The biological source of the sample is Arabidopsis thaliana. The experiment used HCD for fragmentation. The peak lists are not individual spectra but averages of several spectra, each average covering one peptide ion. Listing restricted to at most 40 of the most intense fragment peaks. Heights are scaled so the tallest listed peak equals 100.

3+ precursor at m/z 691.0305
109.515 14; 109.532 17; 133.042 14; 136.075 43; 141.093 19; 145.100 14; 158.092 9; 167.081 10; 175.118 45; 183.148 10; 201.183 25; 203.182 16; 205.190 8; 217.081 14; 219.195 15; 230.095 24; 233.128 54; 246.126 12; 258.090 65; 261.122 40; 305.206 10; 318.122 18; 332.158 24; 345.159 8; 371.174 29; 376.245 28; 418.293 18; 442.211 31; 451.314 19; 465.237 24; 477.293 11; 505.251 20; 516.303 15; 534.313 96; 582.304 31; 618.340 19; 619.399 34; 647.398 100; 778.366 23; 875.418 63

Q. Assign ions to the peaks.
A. imm C(cam) at 133.042, imm Y at 136.075, y1-NH3 at 158.092, y1 at 175.118, int PC(+57.02)-CO at 230.095, int PY-CO at 233.128, int PC(+57.02) at 258.090, int PY at 261.122, intact tag at 305.206, y2-NH3 at 318.122, int PYA at 332.158, int C(+57.02)IA at 345.159, int PC(+57.02)I at 371.174, b1 at 376.245, int APC(+57.02)I at 442.211, b2 at 477.293, y4 at 505.251, b3-H2O at 516.303, b3 at 534.313, y5 at 618.340, a4 at 619.399, b4 at 647.398, y6 at 778.366, y7 at 875.418

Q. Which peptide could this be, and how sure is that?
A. (+304.21)-ATGIPYAFAPC(+57.02)IAVC(+57.02)R, very high, 99%

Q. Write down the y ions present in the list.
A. y1, y4, y5, y6 and y7.

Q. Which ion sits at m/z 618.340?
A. Peak at m/z 618.340, assigned y5: the last 5 residues (IAVCR), charge 1+.

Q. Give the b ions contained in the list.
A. b1, b2, b3 and b4.